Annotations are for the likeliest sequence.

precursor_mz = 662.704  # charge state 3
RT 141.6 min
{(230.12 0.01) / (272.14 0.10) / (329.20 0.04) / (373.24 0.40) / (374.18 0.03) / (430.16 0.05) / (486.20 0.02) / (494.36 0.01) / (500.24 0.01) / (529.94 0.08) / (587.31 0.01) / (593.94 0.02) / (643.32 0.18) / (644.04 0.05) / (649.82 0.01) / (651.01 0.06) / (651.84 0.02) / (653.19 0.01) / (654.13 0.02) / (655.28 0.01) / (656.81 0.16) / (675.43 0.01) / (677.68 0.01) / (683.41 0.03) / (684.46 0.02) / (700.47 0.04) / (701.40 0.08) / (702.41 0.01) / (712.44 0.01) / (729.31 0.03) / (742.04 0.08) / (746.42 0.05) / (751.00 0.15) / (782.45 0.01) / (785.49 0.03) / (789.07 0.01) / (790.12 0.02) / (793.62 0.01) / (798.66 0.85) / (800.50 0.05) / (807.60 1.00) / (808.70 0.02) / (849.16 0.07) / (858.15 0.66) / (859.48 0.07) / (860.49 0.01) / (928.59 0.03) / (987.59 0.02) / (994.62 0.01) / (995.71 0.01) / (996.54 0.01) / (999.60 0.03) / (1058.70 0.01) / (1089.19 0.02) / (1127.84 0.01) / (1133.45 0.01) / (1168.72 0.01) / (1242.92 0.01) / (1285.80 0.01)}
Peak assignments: 272.14 is y2 | 373.24 is y3 | 701.40 is y6 | 800.50 is y7 | 928.59 is y8 | 999.60 is y9 | 746.42 is b5 | 859.48 is b6 | 529.94 is b8 2+ | 643.32 is b10 2+ | 700.47 is b11 2+ | 751.00 is b12 2+ | 807.60 is b13 2+ | 858.15 is b14 2+ | 683.41 is y6-H2O | 742.04 is b12-H2O 2+ | 798.66 is b13-H2O 2+ | 849.16 is b14-H2O 2+ | 374.18 is y3 M+1 | 684.46 is y6-H2O M+1 | 702.41 is y6 M+1 | 860.49 is b6 M+1
Best match: [TMT6plex]-SWATAIQAQVNTLTPR
Confidence: very strong
Calculated mass: 1985.0897 Da | Bonds covered: 10 of 15 | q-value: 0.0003 | Order not shown by the fragments: S1-A5, P15-R16

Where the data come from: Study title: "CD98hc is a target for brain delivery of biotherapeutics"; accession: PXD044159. Species: Homo sapiens. The proteins were cleaved with trypsin. How were the spectra acquired? On Orbitrap Fusion, using CID. MS2 resolution: low (0.5 m/z tolerance).